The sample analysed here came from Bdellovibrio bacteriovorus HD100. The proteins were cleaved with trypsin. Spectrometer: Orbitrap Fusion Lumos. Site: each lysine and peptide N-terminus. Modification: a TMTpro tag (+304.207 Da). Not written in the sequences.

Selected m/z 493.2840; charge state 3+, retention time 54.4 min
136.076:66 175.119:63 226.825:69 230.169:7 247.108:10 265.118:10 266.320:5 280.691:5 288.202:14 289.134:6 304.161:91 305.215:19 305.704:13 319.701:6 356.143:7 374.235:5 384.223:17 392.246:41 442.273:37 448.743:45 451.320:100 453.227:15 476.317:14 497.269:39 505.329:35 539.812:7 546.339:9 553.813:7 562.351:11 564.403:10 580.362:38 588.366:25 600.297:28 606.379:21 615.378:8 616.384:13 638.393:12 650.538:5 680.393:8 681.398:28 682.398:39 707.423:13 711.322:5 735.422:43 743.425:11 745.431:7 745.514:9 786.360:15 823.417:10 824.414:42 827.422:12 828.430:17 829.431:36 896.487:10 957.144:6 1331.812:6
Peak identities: 136.076: imm Y, 305.215: whole tag, 392.246: b1, 451.320: y1, 505.329: b2, 562.351: y2-18, 580.362: y2, 588.366: b3-18, 606.379: b3, 707.423: a4, 735.422: b4, 743.425: y3
ID: SLTEYEK
ID confidence: high, 99%
Modifications: only the fixed ones
Formula: C54[13C]14H110N10[15N]4O21
Calculated mass: 1476.8321 Da
Error: -1.3 ppm
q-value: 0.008
Protein: D-amino acid dehydrogenase (dadA, Q6MQY0)
Location: 119-125
Neutral mass: 1476.830 Da